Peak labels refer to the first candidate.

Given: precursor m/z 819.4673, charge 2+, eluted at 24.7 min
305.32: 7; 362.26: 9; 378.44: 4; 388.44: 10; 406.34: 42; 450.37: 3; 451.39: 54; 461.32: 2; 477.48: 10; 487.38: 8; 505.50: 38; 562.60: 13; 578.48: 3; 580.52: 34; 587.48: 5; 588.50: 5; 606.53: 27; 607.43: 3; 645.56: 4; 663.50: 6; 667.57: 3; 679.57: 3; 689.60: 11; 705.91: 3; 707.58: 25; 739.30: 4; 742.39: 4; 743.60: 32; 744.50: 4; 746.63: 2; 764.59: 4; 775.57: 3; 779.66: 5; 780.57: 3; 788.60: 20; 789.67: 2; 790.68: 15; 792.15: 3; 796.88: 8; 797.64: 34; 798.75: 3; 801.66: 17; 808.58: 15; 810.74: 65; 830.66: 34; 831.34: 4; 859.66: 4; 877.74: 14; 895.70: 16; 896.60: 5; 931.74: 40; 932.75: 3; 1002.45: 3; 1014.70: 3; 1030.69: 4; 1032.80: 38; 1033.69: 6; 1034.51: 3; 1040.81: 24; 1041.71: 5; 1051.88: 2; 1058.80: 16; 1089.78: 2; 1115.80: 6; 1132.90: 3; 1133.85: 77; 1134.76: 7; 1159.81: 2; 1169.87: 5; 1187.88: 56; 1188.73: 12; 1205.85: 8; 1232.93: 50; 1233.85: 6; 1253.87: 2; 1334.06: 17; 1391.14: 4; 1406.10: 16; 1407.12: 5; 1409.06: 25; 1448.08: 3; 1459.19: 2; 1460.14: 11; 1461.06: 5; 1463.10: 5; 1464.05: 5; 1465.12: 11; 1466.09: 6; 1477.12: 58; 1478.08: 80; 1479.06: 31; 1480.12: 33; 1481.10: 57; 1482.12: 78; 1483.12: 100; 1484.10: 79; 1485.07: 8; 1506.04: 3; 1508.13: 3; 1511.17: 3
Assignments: 451.39 -> y1 +K[+304.2071]; 580.52 -> y2 +E; 743.60 -> y3 +Y; 830.66 -> y4 +S; 931.74 -> y5 +T; 1032.80 -> y6 +T; 1133.85 -> y7 +T; 1232.93 -> y8 +V; 406.34 -> b1 +[+304.2071]-T; 505.50 -> b2 +V; 606.53 -> b3 +T; 707.58 -> b4 +T; 808.58 -> b5 +T; 895.70 -> b6 +S; 1058.80 -> b7 +Y; 1187.88 -> b8 +E; 562.60 -> y2-H2O; 1014.70 -> y6-H2O; 1115.80 -> y7-H2O; 487.38 -> b2-H2O; 588.50 -> b3-H2O; 689.60 -> b4-H2O; 790.68 -> b5-H2O; 877.74 -> b6-H2O; 1040.81 -> b7-H2O; 1169.87 -> b8-H2O; 378.44 -> a1; 477.48 -> a2; 578.48 -> a3; 679.57 -> a4; 1159.81 -> a8; 810.74 -> precursor-H2O²⁺; 607.43 -> b3 13C; 744.50 -> y3 13C; 896.60 -> b6 13C; 932.75 -> y5 13C; 1033.69 -> y6 13C; 1041.71 -> b7-H2O 13C; 1134.76 -> y7 13C; 1188.73 -> b8 13C; 1233.85 -> y8 13C
Proposed sequence: [+304.2071]-TVTTTSYEK[+304.2071] 99%
PTMs: a TMTpro tag on the N-terminus and a TMTpro tag on K9
Theoretical neutral mass: 1636.9169 Da
Precursor mass error: +1.9 ppm
Matched intensity: 50%
Cleavages seen: 8 of 8
Source protein: Nuclear factor of activated T-cells, cytoplasmic 2 (NFATC2, Q13469)
Observed mass: 1636.920 Da
Order taken from the database: none

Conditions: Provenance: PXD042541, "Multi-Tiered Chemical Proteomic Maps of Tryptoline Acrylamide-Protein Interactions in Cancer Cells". Sample origin: Homo sapiens. Sample details: strain: Ramos; material: cells. Digestion enzyme: trypsin. The fragments were produced by CID. Low-resolution MS/MS; allow 0.5 m/z on fragment masses.